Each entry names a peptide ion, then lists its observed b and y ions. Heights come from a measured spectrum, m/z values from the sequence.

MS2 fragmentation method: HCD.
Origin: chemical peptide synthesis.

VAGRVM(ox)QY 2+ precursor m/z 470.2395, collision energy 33
171.113	35	b2
182.081	32	y1
228.134	1	b3
310.140	6	y2
315.673	4	b6 2+
379.703	3	b7 2+
384.235	21	b4
420.705	1	y7 2+
457.175	3	y3
483.304	9	b5
630.339	44	b6
758.398	19	b7
769.366	77	y6
840.403	100	y7

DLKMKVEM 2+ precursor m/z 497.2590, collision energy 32
150.058	64	y1
229.118	34	b2
279.101	9	y2
357.213	15	b3
358.212	8	b6 2+
378.169	9	y3
383.204	49	y6 2+
422.733	17	b7 2+
439.746	44	y7 2+
488.254	55	b4
506.264	35	y4
616.349	40	b5
637.305	100	y5
715.417	18	b6
765.400	82	y6
844.460	13	b7

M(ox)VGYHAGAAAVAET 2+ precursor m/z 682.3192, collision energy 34
120.066	21	y1
247.111	9	b2
249.108	10	y2
304.133	4	b3
320.145	5	y3
366.660	2	b7 2+
402.179	17	b8 2+
419.214	1	y4
437.697	66	b9 2+
467.196	3	b4
473.216	66	b10 2+
522.750	7	b11 2+
558.269	2	b12 2+
604.255	14	b5
675.292	14	b6
732.313	6	b7
803.350	18	b8
874.388	38	b9
945.425	100	b10
1044.493	26	b11
1115.530	10	b12

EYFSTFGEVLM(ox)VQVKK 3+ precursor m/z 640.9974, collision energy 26
147.113	3	y1
275.208	5	y2
293.113	12	b2
374.276	2	y3
431.265	2	y7 2+
480.799	3	y8 2+
502.335	4	y4
573.831	26	y10 2+
601.403	3	y5
647.365	49	y11 2+
697.889	52	y12 2+
741.405	100	y13 2+
748.439	6	y6
814.939	62	y14 2+
861.523	10	y7
896.471	2	y15 2+
960.591	6	y8
1089.634	2	y9
1146.655	7	y10

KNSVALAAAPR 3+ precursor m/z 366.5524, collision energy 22
136.589	2	y2 2+
172.108	2	y3 2+
175.119	5	y1
207.627	4	y4 2+
243.145	13	b2
250.645	1	b5 2+
272.172	27	y2
299.687	3	y6 2+
307.187	3	b6 2+
342.706	5	b7 2+
343.209	42	y3
414.246	100	y4
429.246	9	b4
485.283	82	y5
500.283	70	b5
598.367	9	y6
613.367	51	b6
669.404	1	y7
684.404	16	b7
755.441	4	b8

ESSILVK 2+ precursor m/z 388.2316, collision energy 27
147.113	62	y1
217.082	2	b2
236.678	2	y4 2+
246.181	53	y2
280.194	3	y5 2+
323.710	3	y6 2+
359.265	100	y3
472.349	19	y4
559.381	36	y5
646.413	12	y6

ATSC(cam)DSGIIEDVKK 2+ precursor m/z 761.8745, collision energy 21
147.113	4	y1
173.092	3	b2
275.208	13	y2
374.276	7	y3
489.303	12	y4
535.182	18	b5
618.346	12	y5
632.316	19	y11 2+
675.832	100	y12 2+
679.235	4	b7
726.356	18	y13 2+
731.430	26	y6
792.319	15	b8
901.535	15	y8
905.403	9	b9
988.567	21	y9
1034.446	4	b10
1103.594	13	y10
1149.473	6	b11
1350.657	6	y12

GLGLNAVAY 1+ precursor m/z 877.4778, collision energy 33
171.113	52	b2
182.081	6	y1
228.134	83	b3
253.118	19	y2
341.218	39	b4
455.261	48	b5
526.298	100	b6
625.367	64	b7
696.404	16	b8

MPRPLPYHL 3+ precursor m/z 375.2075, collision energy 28
132.102	6	y1
193.104	2	b3 2+
241.631	3	b4 2+
265.142	4	y4 2+
269.161	43	y2
385.202	6	b3
432.224	7	y3
448.261	4	y7 2+
482.254	1	b4
496.787	100	y8 2+
529.277	19	y4
595.338	5	b5
642.361	1	y5
739.414	9	y6
855.455	4	b7

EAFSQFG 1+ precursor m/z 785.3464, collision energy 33
201.087	100	b2
223.108	22	y2
348.155	64	b3
351.166	22	y3
435.187	13	b4
563.246	20	b5

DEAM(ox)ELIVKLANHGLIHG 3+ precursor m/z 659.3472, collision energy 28
213.098	43	y2
245.077	100	b2
316.114	43	b3
326.182	7	y3
463.149	21	b4
496.288	21	y5
530.307	29	y10 2+
579.841	36	y11 2+
592.192	14	b5
615.326	29	b11 2+
633.347	21	y6
636.383	57	y12 2+
692.925	57	y13 2+
705.276	14	b6
747.390	14	y7
757.446	79	y14 2+
818.427	14	y8
825.930	7	b15 2+
830.964	64	y15 2+
866.482	93	y16 2+
882.472	21	b16 2+
931.511	14	y9

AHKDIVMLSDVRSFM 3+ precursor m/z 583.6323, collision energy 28
150.058	13	y1
209.103	10	b2
297.127	2	y2
332.692	10	b6 2+
398.213	25	b7 2+
421.197	5	y7 2+
452.225	4	b4
454.755	22	b8 2+
477.739	9	y8 2+
498.271	3	b9 2+
540.260	11	y4
543.260	5	y9 2+
555.784	10	b10 2+
565.309	12	b5
605.318	2	b11 2+
639.328	35	y5
664.378	24	b6
683.369	5	b12 2+
726.885	5	b13 2+
754.355	30	y6
770.897	4	y13 2+
795.418	22	b7
800.419	13	b14 2+
841.387	100	y7
908.502	5	b8
954.471	37	y8
1085.512	13	y9